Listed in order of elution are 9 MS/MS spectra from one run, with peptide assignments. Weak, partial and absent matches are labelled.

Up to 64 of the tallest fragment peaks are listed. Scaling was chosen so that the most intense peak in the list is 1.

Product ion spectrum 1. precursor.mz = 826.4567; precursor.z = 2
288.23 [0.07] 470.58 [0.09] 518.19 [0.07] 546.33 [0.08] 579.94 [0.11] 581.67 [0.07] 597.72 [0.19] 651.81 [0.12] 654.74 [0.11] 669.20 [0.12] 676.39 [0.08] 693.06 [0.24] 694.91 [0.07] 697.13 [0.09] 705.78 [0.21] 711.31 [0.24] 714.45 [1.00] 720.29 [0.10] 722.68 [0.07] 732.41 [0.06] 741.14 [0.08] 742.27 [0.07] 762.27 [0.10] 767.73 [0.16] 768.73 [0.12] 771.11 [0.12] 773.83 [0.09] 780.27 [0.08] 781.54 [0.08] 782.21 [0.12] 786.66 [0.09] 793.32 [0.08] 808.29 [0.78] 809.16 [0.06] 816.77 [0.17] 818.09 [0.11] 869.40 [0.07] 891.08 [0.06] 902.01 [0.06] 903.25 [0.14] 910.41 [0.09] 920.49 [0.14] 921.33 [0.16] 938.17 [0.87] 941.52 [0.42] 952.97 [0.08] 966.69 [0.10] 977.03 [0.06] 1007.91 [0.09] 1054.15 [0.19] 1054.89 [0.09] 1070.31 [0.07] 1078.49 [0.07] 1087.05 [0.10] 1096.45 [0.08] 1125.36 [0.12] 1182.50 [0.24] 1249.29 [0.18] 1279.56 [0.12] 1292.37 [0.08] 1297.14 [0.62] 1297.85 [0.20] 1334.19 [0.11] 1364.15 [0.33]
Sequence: LGALN(deam)GAINIPVDDLR - 95%
Share of listed intensity explained: 46%; Cleavages seen: 8 of 15; Residues the ladder does not order: L1-G2, L4-N5, A7-I8, N9-I10, P11-V12, L15-R16
Matched peaks: 288.23 -> y2 +LR | 518.19 -> y4 +DD | 714.45 -> y6 +PV | 941.52 -> y8 +NI | 1125.36 -> y10 +AI | 1182.50 -> y11 +G | 705.78 -> y13²⁺ +LN(deam) | 741.14 -> y14²⁺ +A | 711.31 -> b8 | 938.17 -> b10 +NI | 1279.56 -> y12-H2O | 732.41 -> y14-H2O²⁺ | 808.29 -> b9-NH3 | 920.49 -> b10-H2O | 921.33 -> b10-NH3 | 910.41 -> a10 | 697.13 -> y6-NH3 or y13-H2O²⁺ | 809.16 -> b9-NH3 M+1

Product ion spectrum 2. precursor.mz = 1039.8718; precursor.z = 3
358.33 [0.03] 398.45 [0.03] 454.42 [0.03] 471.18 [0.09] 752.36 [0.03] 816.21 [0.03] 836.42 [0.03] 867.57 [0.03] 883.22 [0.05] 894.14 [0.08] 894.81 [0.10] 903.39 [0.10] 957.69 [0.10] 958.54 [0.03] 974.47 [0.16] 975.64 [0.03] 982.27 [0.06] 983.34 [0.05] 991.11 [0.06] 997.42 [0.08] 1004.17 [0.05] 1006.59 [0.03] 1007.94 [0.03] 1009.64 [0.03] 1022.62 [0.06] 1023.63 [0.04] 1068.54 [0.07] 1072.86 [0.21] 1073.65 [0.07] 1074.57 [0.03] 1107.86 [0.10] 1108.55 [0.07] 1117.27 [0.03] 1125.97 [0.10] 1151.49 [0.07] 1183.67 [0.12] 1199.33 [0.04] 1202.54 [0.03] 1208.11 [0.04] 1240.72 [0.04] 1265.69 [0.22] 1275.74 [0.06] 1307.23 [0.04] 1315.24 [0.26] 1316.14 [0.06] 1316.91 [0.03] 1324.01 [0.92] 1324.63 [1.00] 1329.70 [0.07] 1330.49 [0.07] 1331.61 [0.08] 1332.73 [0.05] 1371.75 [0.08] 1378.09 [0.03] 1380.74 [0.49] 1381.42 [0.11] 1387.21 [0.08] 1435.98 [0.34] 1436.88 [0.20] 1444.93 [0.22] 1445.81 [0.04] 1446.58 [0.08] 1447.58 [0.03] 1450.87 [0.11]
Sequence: not identified

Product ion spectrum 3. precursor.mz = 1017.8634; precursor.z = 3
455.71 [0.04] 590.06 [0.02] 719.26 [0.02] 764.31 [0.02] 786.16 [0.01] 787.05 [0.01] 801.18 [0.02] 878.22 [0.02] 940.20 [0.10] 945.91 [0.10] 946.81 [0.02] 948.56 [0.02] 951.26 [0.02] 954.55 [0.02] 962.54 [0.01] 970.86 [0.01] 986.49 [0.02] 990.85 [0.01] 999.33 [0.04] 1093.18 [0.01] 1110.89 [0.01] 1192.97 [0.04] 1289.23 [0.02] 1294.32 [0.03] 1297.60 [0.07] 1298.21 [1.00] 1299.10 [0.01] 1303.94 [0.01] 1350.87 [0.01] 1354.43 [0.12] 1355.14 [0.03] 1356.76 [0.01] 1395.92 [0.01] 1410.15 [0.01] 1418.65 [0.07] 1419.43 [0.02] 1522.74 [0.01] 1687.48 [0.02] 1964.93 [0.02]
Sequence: TIQIPLSAEDLDGLGYLEGKDVDFVNTK via the M+1 peak - 50%; or TIQ(deam)IPLSAEDLDGLGYLEGKDVDFVNTK - 5%
The 1 Da shift has two readings: isotope or deamidation.
Matched peaks (best match): 764.31 -> y13²⁺ | 1192.97 -> y22²⁺ | 1298.21 -> y24²⁺ +PL | 1354.43 -> y25²⁺ +I | 1418.65 -> y26²⁺ +Q | 1289.23 -> y24-H2O²⁺ | 940.20 -> y26-H2O³⁺

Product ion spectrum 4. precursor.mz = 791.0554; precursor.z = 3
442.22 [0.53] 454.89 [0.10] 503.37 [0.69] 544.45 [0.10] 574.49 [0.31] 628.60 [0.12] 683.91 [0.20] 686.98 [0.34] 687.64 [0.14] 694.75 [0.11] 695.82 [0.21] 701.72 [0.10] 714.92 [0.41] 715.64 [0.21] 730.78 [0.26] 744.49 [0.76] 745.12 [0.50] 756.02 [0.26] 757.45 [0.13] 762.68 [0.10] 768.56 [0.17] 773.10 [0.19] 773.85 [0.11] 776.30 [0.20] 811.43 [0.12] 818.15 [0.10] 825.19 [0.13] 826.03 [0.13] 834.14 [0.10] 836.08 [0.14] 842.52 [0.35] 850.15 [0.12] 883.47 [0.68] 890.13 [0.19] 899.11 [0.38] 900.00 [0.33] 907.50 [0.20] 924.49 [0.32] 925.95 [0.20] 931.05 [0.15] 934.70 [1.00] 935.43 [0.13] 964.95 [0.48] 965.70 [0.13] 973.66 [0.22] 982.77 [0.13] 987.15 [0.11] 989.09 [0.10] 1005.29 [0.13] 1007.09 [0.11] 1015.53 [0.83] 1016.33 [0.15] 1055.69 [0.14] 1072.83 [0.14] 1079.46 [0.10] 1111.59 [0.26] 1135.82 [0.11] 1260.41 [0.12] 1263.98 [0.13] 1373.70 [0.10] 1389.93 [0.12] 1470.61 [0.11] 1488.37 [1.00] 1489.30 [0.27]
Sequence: DLLTDYDFPGDDVPVIAGSALR + a sodium ion in place of a proton (+21.982 Da) (site open) - 90%
Matched peaks: 503.37 -> y5 | 574.49 -> y6 +A | 883.47 -> y9 +PVI | 442.22 -> y9²⁺ | 982.77 -> y10 +V | 683.91 -> y14²⁺ | 757.45 -> y15²⁺ +F | 907.50 -> y17²⁺ +YD(na) | 964.95 -> y18²⁺ +D | 1015.53 -> y19²⁺ +T | 1005.29 -> b8 | 1488.37 -> b13 | 744.49 -> b13²⁺ | 934.70 -> b17²⁺ | 925.95 -> b17-H2O²⁺ | 1489.30 -> b13 M+1

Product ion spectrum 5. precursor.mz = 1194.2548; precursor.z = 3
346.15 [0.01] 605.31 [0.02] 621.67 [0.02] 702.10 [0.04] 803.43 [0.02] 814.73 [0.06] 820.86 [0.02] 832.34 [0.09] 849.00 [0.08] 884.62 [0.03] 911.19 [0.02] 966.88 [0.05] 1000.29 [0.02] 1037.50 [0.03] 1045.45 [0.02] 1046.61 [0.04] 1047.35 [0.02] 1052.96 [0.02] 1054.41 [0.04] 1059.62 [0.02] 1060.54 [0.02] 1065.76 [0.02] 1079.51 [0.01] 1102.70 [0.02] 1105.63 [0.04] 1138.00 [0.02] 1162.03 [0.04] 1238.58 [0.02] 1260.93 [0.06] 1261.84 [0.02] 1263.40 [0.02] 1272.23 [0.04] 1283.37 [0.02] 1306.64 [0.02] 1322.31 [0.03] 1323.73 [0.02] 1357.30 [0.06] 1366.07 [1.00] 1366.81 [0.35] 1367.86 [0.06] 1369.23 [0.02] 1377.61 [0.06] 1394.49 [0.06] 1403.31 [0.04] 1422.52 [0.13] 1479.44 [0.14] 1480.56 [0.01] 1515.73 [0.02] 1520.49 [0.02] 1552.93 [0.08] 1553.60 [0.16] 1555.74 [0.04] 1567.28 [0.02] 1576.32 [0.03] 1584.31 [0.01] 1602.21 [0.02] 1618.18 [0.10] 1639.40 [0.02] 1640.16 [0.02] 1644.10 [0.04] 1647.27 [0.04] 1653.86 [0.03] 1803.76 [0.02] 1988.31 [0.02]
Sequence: NC(cam)AEFNIPLMDIGTANQGIVHMVGPELGATQPGK via the M+1 peak - 65%; or NC(cam)AEFN(deam)IPLMDIGTANQGIVHMVGPELGATQPGK - 20%
The 1 Da shift has two readings: isotope or deamidation.
Matched peaks (best match): 1054.41 -> y11 | 966.88 -> y19²⁺ | 1260.93 -> y25²⁺ | 1366.07 -> y27²⁺ +PL | 1422.52 -> y28²⁺ +I | 1479.44 -> y29²⁺ +N | 1553.60 -> y30²⁺ +F | 1618.18 -> y31²⁺ +E | 849.00 -> b7 | 1263.40 -> b23²⁺ | 1640.16 -> b31²⁺ | 1403.31 -> y14-H2O | 1644.10 -> y32-H2O²⁺

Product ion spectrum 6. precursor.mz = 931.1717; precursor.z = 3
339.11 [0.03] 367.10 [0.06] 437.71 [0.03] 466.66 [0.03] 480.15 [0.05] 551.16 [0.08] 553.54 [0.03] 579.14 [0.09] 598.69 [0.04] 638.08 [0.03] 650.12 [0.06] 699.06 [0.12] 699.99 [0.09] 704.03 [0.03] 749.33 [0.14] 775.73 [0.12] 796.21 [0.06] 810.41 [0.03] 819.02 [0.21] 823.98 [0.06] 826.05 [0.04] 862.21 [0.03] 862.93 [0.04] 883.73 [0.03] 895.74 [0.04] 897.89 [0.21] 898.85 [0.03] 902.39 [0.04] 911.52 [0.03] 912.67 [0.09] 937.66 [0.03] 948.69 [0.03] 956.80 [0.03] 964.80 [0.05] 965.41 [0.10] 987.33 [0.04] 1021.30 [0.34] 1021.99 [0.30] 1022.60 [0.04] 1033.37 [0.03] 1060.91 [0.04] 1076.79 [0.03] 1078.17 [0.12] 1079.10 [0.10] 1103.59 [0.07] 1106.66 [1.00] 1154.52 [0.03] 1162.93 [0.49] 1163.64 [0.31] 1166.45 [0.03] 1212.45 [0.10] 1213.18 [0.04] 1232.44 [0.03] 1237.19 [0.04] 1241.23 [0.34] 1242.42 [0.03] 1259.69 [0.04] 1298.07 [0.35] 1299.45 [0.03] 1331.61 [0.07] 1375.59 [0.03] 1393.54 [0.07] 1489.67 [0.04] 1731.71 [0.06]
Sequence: VPLGVIGIIYESRPNVTADASALC(cam)FK via the M+1 peak - 99%
Share of listed intensity explained: 64%; Cleavages seen: 13 of 25; Residues the ladder does not order: Y10-E11, S12-R13, P14-D19, S21-K26
Matched peaks: 796.21 -> y7 | 1393.54 -> y13 | 819.02 -> y15²⁺ +SR | 964.80 -> y17²⁺ +YE | 1021.30 -> y18²⁺ +I | 1078.17 -> y19²⁺ +I | 1106.66 -> y20²⁺ +G | 1162.93 -> y21²⁺ +I | 1212.45 -> y22²⁺ +V | 1241.23 -> y23²⁺ +G | 1298.07 -> y24²⁺ +L | 897.89 -> y25³⁺ +P | 367.10 -> b4 | 579.14 -> b6 +VI | 749.33 -> b8 +GI | 1154.52 -> b11 +IYE | 699.06 -> b13²⁺ +SR | 1033.37 -> b20²⁺ | 1103.59 -> b22-H2O²⁺ | 339.11 -> a4 | 551.16 -> a6 | 775.73 -> y14²⁺ or y21³⁺

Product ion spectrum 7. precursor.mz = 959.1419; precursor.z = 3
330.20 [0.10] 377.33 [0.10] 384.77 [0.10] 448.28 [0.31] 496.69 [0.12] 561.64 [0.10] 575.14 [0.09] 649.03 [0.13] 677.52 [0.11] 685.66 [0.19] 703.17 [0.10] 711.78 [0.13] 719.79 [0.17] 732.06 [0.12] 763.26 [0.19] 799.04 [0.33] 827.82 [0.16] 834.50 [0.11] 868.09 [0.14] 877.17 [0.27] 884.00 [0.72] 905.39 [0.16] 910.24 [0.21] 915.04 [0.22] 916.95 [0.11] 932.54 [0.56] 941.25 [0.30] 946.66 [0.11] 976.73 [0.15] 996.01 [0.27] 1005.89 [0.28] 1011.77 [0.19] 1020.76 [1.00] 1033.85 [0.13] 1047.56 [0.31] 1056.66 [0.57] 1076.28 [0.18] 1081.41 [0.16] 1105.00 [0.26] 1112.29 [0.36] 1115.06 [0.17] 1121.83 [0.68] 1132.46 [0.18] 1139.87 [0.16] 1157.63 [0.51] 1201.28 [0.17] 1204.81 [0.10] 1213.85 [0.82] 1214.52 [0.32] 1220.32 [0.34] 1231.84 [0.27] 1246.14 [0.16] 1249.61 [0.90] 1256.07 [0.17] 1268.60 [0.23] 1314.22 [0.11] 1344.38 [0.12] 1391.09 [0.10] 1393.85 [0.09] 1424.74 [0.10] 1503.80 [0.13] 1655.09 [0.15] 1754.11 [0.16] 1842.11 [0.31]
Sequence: NLHLNIPIMSASM(ox)DTVTDAAMAIAMAR via the M+1 peak - 90%; or NLHLNIPIM(ox)SASMDTVTDAAMAIAMAR via the M+1 peak - 5%
Same sequence; the site is what is uncertain.
Share of listed intensity explained: 40%; Cleavages seen: 13 of 26; Residues the ladder does not order: N1-H3, L4-M9, S10-A11, S12-M13, D14-T15, M21-A22, M25-R27
Matched peaks (best match): 377.33 -> y3 +MAR | 448.28 -> y4 +A | 834.50 -> y8 | 905.39 -> y9 +A | 1020.76 -> y10 +D | 1121.83 -> y11 +T | 915.04 -> y18²⁺ | 1256.07 -> y24²⁺ | 1204.81 -> b11 | 719.79 -> b13²⁺ +SM(ox) | 1655.09 -> b15 +DT | 1754.11 -> b16 +V | 1056.66 -> b20²⁺ | 1157.63 -> b22²⁺ +MA | 1214.52 -> b23²⁺ +I | 1249.61 -> b24²⁺ +A | 976.73 -> b18-H2O²⁺ | 1047.56 -> b20-H2O²⁺ | 677.52 -> a6 | 561.64 -> y5 or y11²⁺

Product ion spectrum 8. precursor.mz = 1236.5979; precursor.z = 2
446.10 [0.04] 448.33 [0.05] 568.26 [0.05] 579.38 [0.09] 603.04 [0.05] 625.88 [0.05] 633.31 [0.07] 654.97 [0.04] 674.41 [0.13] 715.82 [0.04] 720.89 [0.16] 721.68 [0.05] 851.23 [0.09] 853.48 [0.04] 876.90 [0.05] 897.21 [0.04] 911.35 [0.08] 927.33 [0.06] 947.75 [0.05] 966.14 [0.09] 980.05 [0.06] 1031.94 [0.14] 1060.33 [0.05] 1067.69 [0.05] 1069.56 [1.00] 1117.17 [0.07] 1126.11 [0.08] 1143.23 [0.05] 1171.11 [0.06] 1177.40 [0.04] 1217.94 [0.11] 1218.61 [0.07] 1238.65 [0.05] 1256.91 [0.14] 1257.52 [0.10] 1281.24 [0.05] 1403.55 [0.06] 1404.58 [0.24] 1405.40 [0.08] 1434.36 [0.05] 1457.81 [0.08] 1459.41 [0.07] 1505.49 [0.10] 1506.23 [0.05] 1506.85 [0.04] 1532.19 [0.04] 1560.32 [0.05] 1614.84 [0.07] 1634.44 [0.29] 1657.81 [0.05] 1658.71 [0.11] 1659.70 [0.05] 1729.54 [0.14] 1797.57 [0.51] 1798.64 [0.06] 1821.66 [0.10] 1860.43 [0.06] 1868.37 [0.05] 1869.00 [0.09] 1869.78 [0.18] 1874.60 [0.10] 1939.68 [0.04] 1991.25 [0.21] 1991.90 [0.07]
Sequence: YGIPTAAYETFEDYEAAVAYVK via the M+1 peak - 99%
Share of listed intensity explained: 51%; Cleavages seen: 12 of 21; Residues the ladder does not order: Y1-G2, P4-T5, E12-A16, A19-K22
Matched peaks: 579.38 -> y5 | 1257.52 -> y11 | 1404.58 -> y12 +F | 1505.49 -> y13 +T | 1634.44 -> y14 +E | 1797.57 -> y15 +Y | 1869.00 -> y16 +A | 1939.68 -> y17 +A | 1069.56 -> y19²⁺ +PT | 1126.11 -> y20²⁺ +I | 603.04 -> b6 | 674.41 -> b7 +A | 966.14 -> b9 +YE | 1821.66 -> b16 | 1991.90 -> b18 +AV | 633.31 -> y6-NH3 | 1874.60 -> b17-H2O | 1405.40 -> y12 M+1 | 1798.64 -> y15 M+1

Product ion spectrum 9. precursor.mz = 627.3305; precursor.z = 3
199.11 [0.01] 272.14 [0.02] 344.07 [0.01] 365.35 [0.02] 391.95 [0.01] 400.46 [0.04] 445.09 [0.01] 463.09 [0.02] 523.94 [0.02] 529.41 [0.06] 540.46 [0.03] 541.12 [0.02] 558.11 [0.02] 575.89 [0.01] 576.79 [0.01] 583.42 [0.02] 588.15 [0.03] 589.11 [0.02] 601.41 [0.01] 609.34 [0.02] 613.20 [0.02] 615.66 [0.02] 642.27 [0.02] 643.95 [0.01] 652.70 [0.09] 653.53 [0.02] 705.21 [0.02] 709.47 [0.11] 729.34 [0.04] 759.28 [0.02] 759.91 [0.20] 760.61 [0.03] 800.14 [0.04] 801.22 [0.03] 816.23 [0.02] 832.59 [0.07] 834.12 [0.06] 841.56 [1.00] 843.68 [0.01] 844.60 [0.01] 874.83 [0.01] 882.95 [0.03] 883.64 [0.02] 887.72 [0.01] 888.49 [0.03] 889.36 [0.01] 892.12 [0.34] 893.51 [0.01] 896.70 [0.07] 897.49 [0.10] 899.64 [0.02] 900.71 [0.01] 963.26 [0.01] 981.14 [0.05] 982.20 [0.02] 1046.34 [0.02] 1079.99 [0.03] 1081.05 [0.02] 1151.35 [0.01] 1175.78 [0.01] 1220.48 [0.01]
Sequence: PTYTIEEFVASLEKPR - 99%
Share of listed intensity explained: 66%; Cleavages seen: 9 of 15; Residues the ladder does not order: F8-A10, S11-L12, E13-R16
Matched peaks: 529.41 -> y4 | 729.34 -> y6 +SL | 1046.34 -> y9 +FVA | 523.94 -> y9²⁺ | 588.15 -> y10²⁺ +E | 652.70 -> y11²⁺ +E | 709.47 -> y12²⁺ +I | 759.91 -> y13²⁺ +T | 841.56 -> y14²⁺ +Y | 892.12 -> y15²⁺ +T | 705.21 -> b6 | 834.12 -> b7 +E | 882.95 -> y15-H2O²⁺ | 558.11 -> b5-H2O

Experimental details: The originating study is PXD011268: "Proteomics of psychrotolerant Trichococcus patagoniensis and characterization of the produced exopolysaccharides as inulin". Taxon: Trichococcus patagoniensis. The sample: strain: DSM 18806T; material: cells; treatment: growth at 30 °C; extract: French press lysate, in-gel tryptic digest; fraction: gel slice b. enzyme=trypsin. The instrument was LTQ Orbitrap, and the fragmentation method was CID. MS2 resolution: low (0.5 m/z tolerance).